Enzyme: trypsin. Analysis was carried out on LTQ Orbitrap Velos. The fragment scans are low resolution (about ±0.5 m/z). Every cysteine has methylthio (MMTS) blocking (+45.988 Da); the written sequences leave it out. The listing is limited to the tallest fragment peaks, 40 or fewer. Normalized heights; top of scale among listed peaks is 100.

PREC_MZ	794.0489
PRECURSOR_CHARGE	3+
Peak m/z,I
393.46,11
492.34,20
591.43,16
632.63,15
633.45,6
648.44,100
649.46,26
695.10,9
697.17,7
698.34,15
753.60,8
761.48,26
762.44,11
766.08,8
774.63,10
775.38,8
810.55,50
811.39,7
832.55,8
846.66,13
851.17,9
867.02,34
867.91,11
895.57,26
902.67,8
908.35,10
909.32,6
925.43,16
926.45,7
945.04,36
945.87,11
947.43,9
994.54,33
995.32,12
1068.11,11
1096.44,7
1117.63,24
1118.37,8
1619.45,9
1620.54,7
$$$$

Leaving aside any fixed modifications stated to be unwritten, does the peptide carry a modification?
No modifications to list.

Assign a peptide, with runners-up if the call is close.
VLNELENIDDECDAIGVVFVK
Confidence: 99%

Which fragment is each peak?
393.46 y3, 492.34 y4, 591.43 y5, 648.44 y6, 649.46 y6 13C, 698.34 b6, 761.48 y7, 762.44 y7 13C, 766.08 b13-H2O(2+), 774.63 b13(2+), 810.55 b14(2+), 832.55 y8, 867.02 b15(2+), 895.57 b16(2+), 925.43 b8, 926.45 b8 13C, 945.04 b17(2+), 947.43 y9, 994.54 b18(2+), 1068.11 b19(2+), 1096.44 y10, 1117.63 b20(2+)

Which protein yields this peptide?
Thioredoxin domain-containing protein (BEMITA_LOCUS10480, A0A9P0F4Q0), residues 281 to 301.

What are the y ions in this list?
y3, y4, y5, y6, y7, y8, y9 and y10.

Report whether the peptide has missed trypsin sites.
No, none.